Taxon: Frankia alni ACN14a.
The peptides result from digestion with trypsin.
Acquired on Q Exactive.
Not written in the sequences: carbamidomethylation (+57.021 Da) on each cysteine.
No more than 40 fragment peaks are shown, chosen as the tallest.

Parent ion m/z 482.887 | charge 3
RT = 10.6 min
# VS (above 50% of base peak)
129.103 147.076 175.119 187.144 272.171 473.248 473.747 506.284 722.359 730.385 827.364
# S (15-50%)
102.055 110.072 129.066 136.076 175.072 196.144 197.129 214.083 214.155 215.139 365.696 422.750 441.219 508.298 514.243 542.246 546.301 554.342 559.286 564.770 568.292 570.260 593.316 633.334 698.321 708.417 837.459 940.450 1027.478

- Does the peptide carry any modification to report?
  No reportable modification.

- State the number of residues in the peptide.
  Residues: 13.

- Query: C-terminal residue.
  Arginine, written R.

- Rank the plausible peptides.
  SSGSTSLEQEHER, 0.99

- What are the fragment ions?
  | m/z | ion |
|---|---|
| 147.076 | a2 |
| 175.119 | y1 |
| 827.364 | y6 |
| 698.321 | y5 |
| 175.072 | b2 |
| 102.055 | Imm-E |
| 514.243 | y8(2+) |
| 1027.478 | y8 |
| 441.219 | y3 |
| 214.083 | b3-H2O |
| 110.072 | Imm-H |
| 940.450 | y7 |
| 570.260 | y4 |
| 564.770 | y9(2+) |

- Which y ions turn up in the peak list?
  y1, y3, y4, y5, y6, y7, y8 and y9.

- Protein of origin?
  ABC transporter ATP-binding protein (FRAAL1581, Q0RQD9), residues 166 to 178.